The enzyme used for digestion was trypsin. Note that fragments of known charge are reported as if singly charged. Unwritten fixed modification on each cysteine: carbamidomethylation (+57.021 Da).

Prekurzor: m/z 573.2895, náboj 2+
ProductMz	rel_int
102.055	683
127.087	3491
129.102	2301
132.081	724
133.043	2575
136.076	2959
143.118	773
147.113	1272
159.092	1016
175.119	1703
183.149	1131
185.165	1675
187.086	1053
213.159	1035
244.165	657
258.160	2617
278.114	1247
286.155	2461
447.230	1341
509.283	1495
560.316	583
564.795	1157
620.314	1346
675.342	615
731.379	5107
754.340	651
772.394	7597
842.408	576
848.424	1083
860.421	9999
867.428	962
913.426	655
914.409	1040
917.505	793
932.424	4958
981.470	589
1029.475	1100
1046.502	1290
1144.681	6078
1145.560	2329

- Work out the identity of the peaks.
  175.119 y1 +R | 447.230 y4 +SGQ | 560.316 y5 +L | 731.379 y7 +GN | 860.421 y8 +E | 1046.502 y9 +W | 286.155 b2 +VW | 842.408 y8-H2O | 1029.475 y9-NH3 | 258.160 a2 | 102.055 Imm-E | 159.092 Imm-W

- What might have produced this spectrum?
  1) VWEGNLSGQR, high

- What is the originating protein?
  Mediator of RNA polymerase II transcription subunit 25 (LOC104222395, A0A1U7WB93, Nicotiana sylvestris), residues 564 to 573; number of other genes with the same peptide: 2.

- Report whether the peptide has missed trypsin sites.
  Count: 0.

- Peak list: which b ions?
  b2.